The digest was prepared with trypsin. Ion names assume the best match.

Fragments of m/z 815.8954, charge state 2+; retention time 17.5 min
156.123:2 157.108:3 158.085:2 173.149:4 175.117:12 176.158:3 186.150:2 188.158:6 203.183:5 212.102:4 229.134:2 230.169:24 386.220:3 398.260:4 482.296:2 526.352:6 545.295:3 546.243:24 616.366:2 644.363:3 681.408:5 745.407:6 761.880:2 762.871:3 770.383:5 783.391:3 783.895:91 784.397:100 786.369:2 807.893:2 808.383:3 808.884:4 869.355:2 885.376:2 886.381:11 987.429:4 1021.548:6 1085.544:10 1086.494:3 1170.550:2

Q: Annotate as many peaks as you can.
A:
y1: 175.117
y3: 386.220
y4: 546.243
y8: 886.381
y9: 987.429
y10: 1086.494
b2: 398.260
b3: 545.295
b4: 644.363
b5: 745.407
b9: 1085.544
y1-H2O: 157.108
y8-NH3: 869.355
b5-CH4SO: 681.408
b9-CH4SO: 1021.548
a4: 616.366
prec-CH4SO++: 783.895
cleaved tag: 230.169
prec-CH4SO++ 13C: 784.397

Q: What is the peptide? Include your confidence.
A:
- (tmt)-PAM(ox)VTPGADC(cam)PNR: firm, 99%

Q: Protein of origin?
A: fructose-bisphosphate aldolase (HaLaN_17607, A0A699ZLL6, Haematococcus lacustris), residues 71 to 83 (shared; other genes: 1).

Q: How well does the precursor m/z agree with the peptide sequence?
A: Calc. m/z 815.8976, error -2.7 ppm.